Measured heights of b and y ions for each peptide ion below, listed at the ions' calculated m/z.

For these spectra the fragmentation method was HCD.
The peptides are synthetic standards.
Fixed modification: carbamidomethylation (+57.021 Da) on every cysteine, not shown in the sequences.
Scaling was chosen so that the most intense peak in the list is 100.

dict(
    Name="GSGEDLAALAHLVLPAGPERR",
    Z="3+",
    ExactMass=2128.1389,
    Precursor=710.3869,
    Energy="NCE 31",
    peakList=[(145.061, 4.7, "b2"), (175.119, 6.7, "y1"), (331.125, 5.7, "b4"), (331.220, 3.2, "y2"), (391.717, 6.7, "y7++"), (446.152, 6.5, "b5"), (448.259, 3.1, "y8++"), (497.793, 2.3, "y9++"), (554.335, 3.4, "y10++"), (559.236, 4.4, "b6"), (614.337, 2.3, "y5"), (622.865, 18.8, "y11++"), (630.273, 2.7, "b7"), (658.383, 29.5, "y12++"), (685.374, 2.8, "y6"), (714.925, 31.9, "y13++"), (750.444, 63.2, "y14++"), (782.427, 6.1, "y7"), (785.962, 100.0, "y15++"), (814.394, 1.8, "b9"), (842.504, 33.7, "y16++"), (900.018, 45.8, "y17++"), (964.539, 9.3, "y18++"), (993.050, 13.6, "y19++")]
)

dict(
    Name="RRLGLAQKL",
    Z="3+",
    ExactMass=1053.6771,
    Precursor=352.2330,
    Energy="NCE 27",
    peakList=[(132.102, 22.3, "y1"), (157.108, 2.2, "b2++"), (242.161, 2.2, "b4++"), (260.197, 7.9, "y2"), (298.703, 6.6, "b5++"), (315.203, 1.6, "y6++"), (334.222, 63.8, "b6++"), (398.251, 93.8, "b7++"), (459.293, 3.5, "y4"), (462.299, 100.0, "b8++"), (596.399, 2.1, "b5"), (667.436, 3.5, "b6"), (795.495, 1.3, "b7")]
)

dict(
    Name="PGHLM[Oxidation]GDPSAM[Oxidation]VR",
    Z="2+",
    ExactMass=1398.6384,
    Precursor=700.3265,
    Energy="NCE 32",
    peakList=[(175.119, 25.5, "y1"), (274.187, 10.7, "y2"), (292.140, 45.1, "b3"), (405.224, 17.4, "b4"), (552.260, 7.9, "b5"), (623.289, 32.3, "y11++"), (651.800, 8.7, "y12++"), (676.345, 100.0, "y6"), (724.308, 46.8, "b7"), (848.393, 25.2, "y8"), (995.428, 20.8, "y9"), (1126.466, 10.7, "b11")]
)

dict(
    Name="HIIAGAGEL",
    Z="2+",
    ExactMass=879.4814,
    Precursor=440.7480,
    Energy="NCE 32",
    peakList=[(132.102, 100.0, "y1"), (251.150, 58.6, "b2"), (364.234, 29.6, "b3"), (435.271, 16.5, "b4"), (492.293, 45.7, "b5"), (563.330, 21.8, "b6"), (620.352, 43.9, "b7"), (749.394, 19.7, "b8")]
)

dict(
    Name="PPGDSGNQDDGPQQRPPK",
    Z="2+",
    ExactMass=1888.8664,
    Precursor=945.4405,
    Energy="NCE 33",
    peakList=[(195.113, 1.5, "b2"), (244.166, 3.6, "y2"), (252.134, 1.2, "b3"), (341.218, 28.4, "y3"), (367.161, 29.8, "b4"), (454.193, 3.0, "b5"), (497.319, 7.6, "y4"), (625.258, 2.7, "b7"), (625.378, 5.0, "y5"), (718.847, 1.0, "y13++"), (753.316, 1.8, "b8"), (762.363, 17.4, "y14++"), (775.335, 19.8, "b15++"), (819.877, 1.7, "y15++"), (823.861, 1.4, "b16++"), (848.388, 17.3, "y16++"), (850.489, 7.5, "y7"), (868.343, 26.6, "b9"), (872.388, 1.4, "b17++"), (896.914, 70.9, "y17++"), (907.511, 100.0, "y8"), (983.370, 64.6, "b10"), (1022.538, 24.3, "y9"), (1137.565, 5.5, "y10"), (1265.623, 1.5, "y11"), (1379.666, 2.7, "y12"), (1436.688, 1.5, "y13"), (1523.720, 7.0, "y14"), (1549.663, 4.1, "b15"), (1695.768, 1.3, "y16")]
)

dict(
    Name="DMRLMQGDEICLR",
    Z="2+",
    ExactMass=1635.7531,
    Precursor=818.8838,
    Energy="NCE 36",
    peakList=[(175.119, 32.2, "y1"), (247.075, 6.9, "b2"), (288.203, 6.6, "y2"), (403.176, 10.7, "b3"), (448.234, 2.9, "y3"), (516.260, 2.5, "b4"), (561.318, 12.7, "y4"), (647.300, 2.3, "b5"), (690.360, 35.9, "y5"), (695.850, 3.6, "y11++"), (761.370, 100.0, "y12++"), (805.387, 2.3, "y6"), (832.380, 7.6, "b7"), (862.409, 19.9, "y7"), (947.407, 24.3, "b8"), (990.467, 11.6, "y8"), (1076.450, 22.2, "b9"), (1121.508, 22.5, "y9"), (1189.534, 7.8, "b10"), (1234.592, 19.7, "y10")]
)

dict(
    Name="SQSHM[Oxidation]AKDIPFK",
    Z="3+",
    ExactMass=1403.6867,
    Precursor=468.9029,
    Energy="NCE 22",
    peakList=[(147.113, 8.2, "y1"), (216.098, 22.8, "b2"), (294.181, 1.5, "y2"), (303.130, 1.3, "b3"), (391.234, 4.0, "y3"), (393.682, 1.1, "b7++"), (483.260, 2.8, "y8++"), (504.318, 4.7, "y4"), (507.737, 3.9, "b9++"), (551.789, 8.7, "y9++"), (556.264, 2.2, "b10++"), (595.305, 100.0, "y10++"), (619.345, 3.5, "y5"), (629.798, 10.3, "b11++"), (965.512, 1.2, "y8"), (1014.467, 1.2, "b9")]
)

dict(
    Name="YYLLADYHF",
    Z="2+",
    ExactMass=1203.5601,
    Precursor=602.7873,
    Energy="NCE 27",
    peakList=[(166.086, 1.7, "y1"), (303.145, 26.5, "y2"), (327.134, 84.6, "b2"), (383.182, 0.4, "y6++"), (439.724, 1.8, "y7++"), (440.218, 29.2, "b3"), (466.208, 19.6, "y3"), (521.256, 1.3, "y8++"), (553.302, 2.4, "b4"), (581.235, 13.7, "y4"), (624.339, 0.7, "b5"), (652.273, 52.9, "y5"), (739.366, 0.9, "b6"), (765.357, 62.4, "y6"), (878.441, 100.0, "y7"), (1039.488, 0.5, "b8"), (1041.504, 13.6, "y8")]
)

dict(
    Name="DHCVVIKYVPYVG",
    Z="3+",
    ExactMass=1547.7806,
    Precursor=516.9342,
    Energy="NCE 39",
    peakList=[(127.050, 2.5, "b2++"), (175.108, 38.5, "y2"), (253.093, 100.0, "b2"), (413.124, 53.8, "b3"), (413.229, 3.4, "y7++"), (508.255, 28.3, "b8++"), (512.192, 48.3, "b4"), (557.789, 17.1, "b9++"), (606.316, 3.0, "b10++"), (611.261, 64.5, "b5"), (724.345, 38.8, "b6"), (852.440, 6.9, "b7"), (1015.503, 5.8, "b8")]
)

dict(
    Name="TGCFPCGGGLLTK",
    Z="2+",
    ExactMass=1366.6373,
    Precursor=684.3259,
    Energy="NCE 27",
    peakList=[(147.113, 7.3, "y1"), (248.160, 4.7, "y2"), (319.107, 30.0, "b3"), (451.742, 20.5, "y9++"), (466.175, 7.8, "b4"), (525.276, 8.1, "y10++"), (805.424, 6.6, "y8"), (902.476, 100.0, "y9"), (1007.407, 3.3, "b10"), (1049.545, 19.5, "y10")]
)

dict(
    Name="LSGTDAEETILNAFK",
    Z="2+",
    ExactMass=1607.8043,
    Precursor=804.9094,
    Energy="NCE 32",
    peakList=[(147.113, 19.3, "y1"), (201.123, 44.8, "b2"), (258.145, 5.2, "b3"), (294.181, 34.5, "y2"), (359.193, 11.4, "b4"), (365.218, 34.8, "y3"), (474.219, 11.1, "b5"), (479.261, 69.6, "y4"), (545.257, 5.2, "b6"), (592.345, 74.3, "y5"), (674.299, 5.3, "b7"), (705.429, 40.8, "y6"), (803.342, 2.3, "b8"), (806.477, 71.5, "y7"), (904.389, 4.4, "b9"), (935.520, 100.0, "y8"), (1017.474, 4.5, "b10"), (1064.562, 97.1, "y9"), (1135.599, 75.7, "y10"), (1244.600, 2.4, "b12"), (1250.626, 72.1, "y11"), (1351.674, 15.5, "y12"), (1408.695, 39.8, "y13"), (1495.728, 21.3, "y14")]
)